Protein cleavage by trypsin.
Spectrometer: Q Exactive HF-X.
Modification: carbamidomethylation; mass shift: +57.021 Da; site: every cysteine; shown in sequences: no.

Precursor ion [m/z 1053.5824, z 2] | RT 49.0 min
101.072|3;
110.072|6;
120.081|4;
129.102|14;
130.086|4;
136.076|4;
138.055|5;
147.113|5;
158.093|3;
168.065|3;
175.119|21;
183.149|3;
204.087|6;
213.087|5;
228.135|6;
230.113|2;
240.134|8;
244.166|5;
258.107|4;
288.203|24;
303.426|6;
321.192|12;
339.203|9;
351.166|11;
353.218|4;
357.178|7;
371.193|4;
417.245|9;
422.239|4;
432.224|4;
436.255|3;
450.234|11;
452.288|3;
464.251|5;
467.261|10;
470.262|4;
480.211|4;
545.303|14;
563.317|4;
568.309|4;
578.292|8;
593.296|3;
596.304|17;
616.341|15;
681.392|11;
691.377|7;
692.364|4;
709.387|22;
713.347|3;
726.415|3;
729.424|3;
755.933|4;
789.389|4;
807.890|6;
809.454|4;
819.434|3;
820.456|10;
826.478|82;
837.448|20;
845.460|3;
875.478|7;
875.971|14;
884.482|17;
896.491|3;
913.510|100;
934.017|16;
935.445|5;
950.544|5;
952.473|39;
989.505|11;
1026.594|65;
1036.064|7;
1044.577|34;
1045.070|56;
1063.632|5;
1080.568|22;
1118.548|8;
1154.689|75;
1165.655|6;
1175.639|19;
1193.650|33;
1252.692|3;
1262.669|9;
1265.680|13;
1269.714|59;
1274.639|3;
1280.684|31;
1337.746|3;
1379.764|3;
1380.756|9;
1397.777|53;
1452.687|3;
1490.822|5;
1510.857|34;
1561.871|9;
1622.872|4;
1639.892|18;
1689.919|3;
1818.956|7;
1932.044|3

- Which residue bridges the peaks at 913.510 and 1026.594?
  gap=113.084; residue=leucine or isoleucine (L/I); residue mass=113.084

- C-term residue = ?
  Arginine, R.

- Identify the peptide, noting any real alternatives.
  (-17.03)-QKVQELQDKLSPLAQELR 0.99

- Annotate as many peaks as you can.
  175.119 y1 | 288.203 y2 | 417.245 y3 | 545.303 y4 | 616.341 y5 | 729.424 y6 | 826.478 y7 | 913.510 y8 | 1026.594 y9 | 1154.689 y10 | 1269.714 y11 | 1397.777 y12 | 1510.857 y13 | 755.933 y13^2 | 1639.892 y14 | 820.456 y14^2 | 884.482 y15^2 | 934.017 y16^2 | 240.134 b2 | 339.203 b3 | 467.261 b4 | 596.304 b5 | 709.387 b6 | 837.448 b7 | 952.473 b8 | 1080.568 b9 | 1193.650 b10 | 1280.684 b11 | 1490.822 b13 | 1561.871 b14 | 1689.919 b15 | 845.460 b15^2 | 1818.956 b16 | 1932.044 b17 | 158.093 y1-17 | 809.454 y7-17 | 896.491 y8-17 | 1252.692 y11-17 | 1379.764 y12-18 | 1380.756 y12-17 | 1622.872 y14-17 | 875.478 y15-18^2 | 875.971 y15-17^2 | 321.192 b3-18 | 450.234 b4-17 | 578.292 b5-18 | 691.377 b6-18 | 692.364 b6-17 | 819.434 b7-18 | 935.445 b8-17 | 1175.639 b10-18 | 1262.669 b11-18 | 568.309 a5 | 681.392 a6 | 1165.655 a10 | 1044.577 precursor-18^2 | 1045.070 precursor-17^2 | 228.135 int. VQ | 230.113 int. QE-28 | 258.107 int. QE | 357.178 int. VQE | 371.193 int. QEL | 470.262 int. VQEL | 101.072 immonium Q

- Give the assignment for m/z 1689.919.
  At m/z 1689.919 the ion is b15, which denotes the first 15 residues (QKVQELQDKLSPLAQ), charge 1+.

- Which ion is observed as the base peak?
  The peak at m/z 913.510 is the ion y8, which here means the last 8 residues (SPLAQELR), charge 1+.